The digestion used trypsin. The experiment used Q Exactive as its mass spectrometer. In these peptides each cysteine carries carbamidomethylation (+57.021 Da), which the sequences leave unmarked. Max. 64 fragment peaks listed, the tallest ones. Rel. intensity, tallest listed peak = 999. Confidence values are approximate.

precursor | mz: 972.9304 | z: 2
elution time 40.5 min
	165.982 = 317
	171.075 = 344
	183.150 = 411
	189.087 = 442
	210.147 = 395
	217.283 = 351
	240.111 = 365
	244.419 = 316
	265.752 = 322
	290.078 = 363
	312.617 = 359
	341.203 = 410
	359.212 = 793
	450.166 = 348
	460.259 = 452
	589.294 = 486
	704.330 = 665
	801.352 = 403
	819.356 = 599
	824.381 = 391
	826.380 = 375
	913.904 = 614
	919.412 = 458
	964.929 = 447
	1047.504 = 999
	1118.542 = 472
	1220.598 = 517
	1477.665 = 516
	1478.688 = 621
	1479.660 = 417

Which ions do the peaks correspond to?
y2-H2O at 189.087, internal-EC at 290.078, b3-H2O at 341.203, b3 at 359.212, y4-H2O at 450.166, b4 at 460.259, b5 at 589.294, b6 at 704.330, b14++ at 819.356, b8 at 919.412, b9 at 1047.504, b10 at 1118.542, b13 at 1477.665

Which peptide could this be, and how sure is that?
KMVTEDQSKATEECTST 99%

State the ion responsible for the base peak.
At m/z 1047.504 the ion is b9, which denotes the first 9 residues (KMVTEDQSK), charge 1+.

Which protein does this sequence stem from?
Large ribosomal subunit protein mL39 (MRPL39, Q9NYK5, Homo sapiens), residues 322 to 338.

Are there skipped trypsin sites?
It contains 2, located after K1 and K9.